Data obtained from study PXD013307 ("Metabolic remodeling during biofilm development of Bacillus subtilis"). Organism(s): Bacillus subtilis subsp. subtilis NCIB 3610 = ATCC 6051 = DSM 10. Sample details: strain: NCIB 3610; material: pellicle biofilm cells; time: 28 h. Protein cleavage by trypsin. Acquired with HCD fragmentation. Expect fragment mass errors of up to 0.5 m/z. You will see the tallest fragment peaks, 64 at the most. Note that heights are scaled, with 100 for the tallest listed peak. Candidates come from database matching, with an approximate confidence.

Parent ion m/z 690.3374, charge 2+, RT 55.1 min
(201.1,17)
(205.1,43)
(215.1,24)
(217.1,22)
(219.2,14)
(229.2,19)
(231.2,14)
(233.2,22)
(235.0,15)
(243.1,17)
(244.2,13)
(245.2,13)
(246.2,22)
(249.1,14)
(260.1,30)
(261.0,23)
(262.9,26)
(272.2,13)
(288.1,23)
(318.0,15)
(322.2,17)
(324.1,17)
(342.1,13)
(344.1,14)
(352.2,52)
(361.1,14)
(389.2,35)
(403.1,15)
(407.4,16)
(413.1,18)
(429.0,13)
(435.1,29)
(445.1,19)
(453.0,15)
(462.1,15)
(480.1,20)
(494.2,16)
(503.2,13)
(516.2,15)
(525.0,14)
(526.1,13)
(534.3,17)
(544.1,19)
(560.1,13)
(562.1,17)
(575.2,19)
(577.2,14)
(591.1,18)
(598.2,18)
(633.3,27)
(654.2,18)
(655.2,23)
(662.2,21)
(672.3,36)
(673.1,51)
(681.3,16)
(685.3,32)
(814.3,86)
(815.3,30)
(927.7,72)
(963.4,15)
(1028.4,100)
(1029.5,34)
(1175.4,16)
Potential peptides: {"M[Oxidation]GFTIESYLFR": 0.99}
Precursor mass error: +0.8 ppm | Protein: Uncharacterized N-acetyltransferase YhdJ (yhdJ, O07579) | Protein's organism: Bacillus subtilis | Measured neutral mass: 1378.660 Da | Residues whose order the peaks leave open: M1-G2, Y8-L9, F10-R11
Labelled peaks: 205.1 (b2), 322.2 (y2), 324.1 (a3), 352.2 (b3), 435.1 (y3 or b4-H2O), 453.0 (b4), 598.2 (y4), 681.3 (precursor-H2O^2), 685.3 (y5), 814.3 (y6), 815.3 (y6 M+1), 927.7 (y7), 1028.4 (y8), 1029.5 (y8 M+1), 1175.4 (y9)